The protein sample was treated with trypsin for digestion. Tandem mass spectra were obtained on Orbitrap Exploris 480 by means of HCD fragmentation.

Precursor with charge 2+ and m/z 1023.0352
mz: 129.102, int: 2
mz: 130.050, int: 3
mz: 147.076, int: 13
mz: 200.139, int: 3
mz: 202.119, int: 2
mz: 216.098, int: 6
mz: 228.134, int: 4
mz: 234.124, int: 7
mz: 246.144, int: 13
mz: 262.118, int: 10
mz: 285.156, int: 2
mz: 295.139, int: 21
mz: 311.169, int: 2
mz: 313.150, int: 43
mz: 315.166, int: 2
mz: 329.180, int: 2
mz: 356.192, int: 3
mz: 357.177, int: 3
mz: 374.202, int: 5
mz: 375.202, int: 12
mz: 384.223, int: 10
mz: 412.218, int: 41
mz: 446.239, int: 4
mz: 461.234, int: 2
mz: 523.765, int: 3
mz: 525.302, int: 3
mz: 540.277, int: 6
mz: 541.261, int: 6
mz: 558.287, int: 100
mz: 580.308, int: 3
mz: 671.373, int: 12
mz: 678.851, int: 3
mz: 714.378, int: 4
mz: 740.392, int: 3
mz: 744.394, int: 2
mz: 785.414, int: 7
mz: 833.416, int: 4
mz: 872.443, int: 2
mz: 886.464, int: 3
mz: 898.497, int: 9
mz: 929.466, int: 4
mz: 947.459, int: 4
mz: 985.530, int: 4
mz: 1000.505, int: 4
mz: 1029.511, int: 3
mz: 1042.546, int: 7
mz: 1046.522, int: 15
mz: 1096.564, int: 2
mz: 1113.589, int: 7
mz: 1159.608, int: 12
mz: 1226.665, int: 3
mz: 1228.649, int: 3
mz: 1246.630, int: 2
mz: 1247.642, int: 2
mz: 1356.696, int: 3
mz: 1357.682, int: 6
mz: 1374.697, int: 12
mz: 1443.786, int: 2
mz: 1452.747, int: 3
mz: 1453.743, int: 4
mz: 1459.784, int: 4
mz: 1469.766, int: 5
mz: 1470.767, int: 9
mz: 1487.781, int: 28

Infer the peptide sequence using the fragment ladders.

Precursor m/z 1023.0352, charge 2+, neutral mass 2044.056 Da.

y ladder, read from the C-terminal end, beginning with water plus a proton (19.018):
y1 147.076: +128.058 = Q
y2 246.144: +99.068 = V
y3 374.202: +128.058 = Q
y4 461.234: +87.032 = S
y5 558.287: +97.053 = P
y6 671.373: +113.086 = L/I
y8 886.464: +215.091 = a gap consistent with N + T, or Q + S
Last y ion to MH+: 1158.60 = unidentified residues

Reading the b ions from the N-terminus, with a proton (1.007) as the start:
b2 262.118: +261.111 = a gap consistent with F + N
b3 375.202: +113.084 = L/I
b4 446.239: +71.037 = A
b ion 833.416: +387.177 = unidentified residues
b ion 947.459: +114.043 = N
b ion 1046.522: +99.063 = V
b ion 1159.608: +113.086 = L/I
b ion 1246.630: +87.022 = S
b ion 1374.697: +128.067 = Q
b ion 1487.781: +113.084 = L/I

These steps get as far as {261.111}LA{387.177}NVLSQLPSQVQ, leaving the gaps open. Read L as L or I.

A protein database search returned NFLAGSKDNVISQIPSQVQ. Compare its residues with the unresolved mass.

NF weighs 261.111, for the gap of 261.111.
GSKD weighs 387.175, for the gap of 387.177.
Its calculated mass is 2044.059 Da, and the precursor gives 2044.056.

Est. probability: 0.99
Identified fragments:
m/z 147.076: y1
m/z 246.144: y2
m/z 374.202: y3
m/z 461.234: y4
m/z 558.287: y5
m/z 671.373: y6
m/z 886.464: y8
m/z 262.118: b2
m/z 375.202: b3
m/z 446.239: b4
m/z 833.416: b8
m/z 947.459: b9
m/z 1046.522: b10
m/z 523.765: b10(2+)
m/z 1159.608: b11
m/z 580.308: b11(2+)
m/z 1246.630: b12
m/z 1374.697: b13
m/z 1487.781: b14
m/z 744.394: b14(2+)
m/z 130.050: y1-NH3
m/z 228.134: y2-H2O
m/z 356.192: y3-H2O
m/z 357.177: y3-NH3
m/z 540.277: y5-H2O
m/z 541.261: y5-NH3
m/z 1356.696: b13-H2O
m/z 1357.682: b13-NH3
m/z 678.851: b13-H2O(2+)
m/z 1469.766: b14-H2O
m/z 1470.767: b14-NH3
m/z 234.124: a2
m/z 1459.784: a14
m/z 216.098: int SQ
m/z 295.139: int PSQ-H2O
m/z 311.169: int ISQ-H2O
m/z 313.150: int PSQ
m/z 315.166: int SQV
m/z 329.180: int ISQ
m/z 412.218: int PSQV
m/z 1247.642: b12 13C